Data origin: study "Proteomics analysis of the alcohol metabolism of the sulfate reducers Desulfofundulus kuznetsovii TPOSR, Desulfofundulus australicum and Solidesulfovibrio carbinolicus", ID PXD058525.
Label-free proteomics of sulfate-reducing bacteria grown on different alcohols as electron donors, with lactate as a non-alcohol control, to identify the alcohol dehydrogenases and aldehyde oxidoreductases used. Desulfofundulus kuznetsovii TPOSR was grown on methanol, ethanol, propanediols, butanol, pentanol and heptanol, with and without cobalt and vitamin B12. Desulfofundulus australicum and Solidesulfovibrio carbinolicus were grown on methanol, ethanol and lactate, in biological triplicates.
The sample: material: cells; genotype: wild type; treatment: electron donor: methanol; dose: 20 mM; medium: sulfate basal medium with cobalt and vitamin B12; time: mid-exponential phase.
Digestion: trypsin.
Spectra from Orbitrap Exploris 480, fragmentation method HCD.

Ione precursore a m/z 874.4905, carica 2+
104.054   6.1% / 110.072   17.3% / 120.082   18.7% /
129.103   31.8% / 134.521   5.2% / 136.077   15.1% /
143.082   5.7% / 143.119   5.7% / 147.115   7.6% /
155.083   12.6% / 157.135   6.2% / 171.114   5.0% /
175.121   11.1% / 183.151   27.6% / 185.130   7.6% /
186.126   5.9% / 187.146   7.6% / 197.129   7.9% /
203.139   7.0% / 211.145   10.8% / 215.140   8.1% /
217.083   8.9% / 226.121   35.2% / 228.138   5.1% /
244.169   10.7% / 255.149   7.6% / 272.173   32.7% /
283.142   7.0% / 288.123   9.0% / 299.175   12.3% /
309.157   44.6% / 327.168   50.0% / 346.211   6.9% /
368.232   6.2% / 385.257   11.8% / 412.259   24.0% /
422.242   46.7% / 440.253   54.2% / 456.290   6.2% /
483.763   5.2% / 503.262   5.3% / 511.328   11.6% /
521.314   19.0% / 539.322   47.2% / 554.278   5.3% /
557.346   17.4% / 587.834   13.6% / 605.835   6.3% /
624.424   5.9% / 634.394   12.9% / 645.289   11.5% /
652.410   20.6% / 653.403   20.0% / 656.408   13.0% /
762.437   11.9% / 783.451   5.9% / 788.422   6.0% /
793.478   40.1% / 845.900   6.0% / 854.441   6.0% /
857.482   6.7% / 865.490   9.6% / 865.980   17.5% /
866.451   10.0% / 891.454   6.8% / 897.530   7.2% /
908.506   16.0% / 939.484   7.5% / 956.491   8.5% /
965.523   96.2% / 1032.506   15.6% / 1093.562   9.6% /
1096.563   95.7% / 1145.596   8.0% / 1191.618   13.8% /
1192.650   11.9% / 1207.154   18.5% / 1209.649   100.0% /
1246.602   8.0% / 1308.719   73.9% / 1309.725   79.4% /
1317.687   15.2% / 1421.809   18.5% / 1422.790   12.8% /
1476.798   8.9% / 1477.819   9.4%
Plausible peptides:
1. PGATIVLMGDHVTALPR (0.99)
Modifications: none; Monoisotopic mass: 1746.9451 Da; Precursor mass error: +12.2 ppm; Intensity explained: 74%; Bond coverage: 15 of 16; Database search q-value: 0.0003; Protein: B12-binding domain-containing radical SAM protein (C3Y92_03580, A0A4P6HGX7); Peptide ends: one end was not made by the enzyme
Fragment annotation:
- Imm-M, 104.05
- Imm-H, 110.07
- b(2), 155.08
- int AL-CO, 157.14
- y(1), 175.12
- int LP-CO, 183.15
- int AL, 185.13
- int TI-CO, 187.15
- int TI-H2O, 197.13
- int LP, 211.15
- int TI, 215.14
- b(3), 226.12
- y(2)-NH3, 255.15
- y(2), 272.17
- a(4), 299.18
- b(4)-H2O, 309.16
- b(4), 327.17
- y(3)-NH3, 368.23
- y(3), 385.26
- a(5), 412.26
- b(5)-H2O, 422.24
- b(5), 440.25
- y(4), 456.29
- a(6), 511.33
- b(6)-H2O, 521.31
- b(6), 539.32
- y(5), 557.35
- b(7)-H2O, 634.39
- b(7), 652.41
- y(6), 656.41
- b(8), 783.45
- y(7), 793.48
- p-H2O++, 865.49
- p-NH3++, 865.98
- y(8), 908.51
- y(9), 965.52
- y(10), 1096.56
- b(12), 1191.62
- y(11), 1209.65
- y(12), 1308.72
- y(12) M+1, 1309.73
- y(13), 1421.81
- b(15), 1476.80